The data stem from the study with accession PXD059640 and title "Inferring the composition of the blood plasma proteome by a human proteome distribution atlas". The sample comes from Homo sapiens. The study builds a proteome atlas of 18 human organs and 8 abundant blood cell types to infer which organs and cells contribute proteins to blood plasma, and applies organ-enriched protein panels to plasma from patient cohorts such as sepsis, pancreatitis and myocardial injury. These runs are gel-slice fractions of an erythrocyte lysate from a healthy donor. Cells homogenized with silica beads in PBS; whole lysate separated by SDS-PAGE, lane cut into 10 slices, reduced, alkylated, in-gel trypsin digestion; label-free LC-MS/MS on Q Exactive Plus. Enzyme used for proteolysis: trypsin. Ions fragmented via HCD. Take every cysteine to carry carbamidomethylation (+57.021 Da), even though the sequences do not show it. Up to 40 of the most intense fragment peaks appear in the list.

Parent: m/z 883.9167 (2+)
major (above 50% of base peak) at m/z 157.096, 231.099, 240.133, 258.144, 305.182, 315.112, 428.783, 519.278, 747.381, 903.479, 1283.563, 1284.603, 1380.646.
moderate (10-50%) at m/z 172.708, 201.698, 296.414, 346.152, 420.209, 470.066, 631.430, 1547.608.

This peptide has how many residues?
17 amino acid residues.

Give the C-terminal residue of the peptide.
Lysine, symbol K.

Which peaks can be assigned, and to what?
157.096  b2
231.099  int(TE)
240.133  b3-H2O
258.144  b3
305.182  y3
315.112  int(PGC)
420.209  y4
519.278  y5
747.381  y7
903.479  y9
1380.646  y13

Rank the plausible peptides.
GVTEPGCYGVIDVDTGK - 99%

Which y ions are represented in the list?
y3, y4, y5, y7, y9 and y13.

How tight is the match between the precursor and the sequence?
The m/z should be 883.9169 in theory, so the error is -0.2 ppm.

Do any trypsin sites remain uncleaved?
None.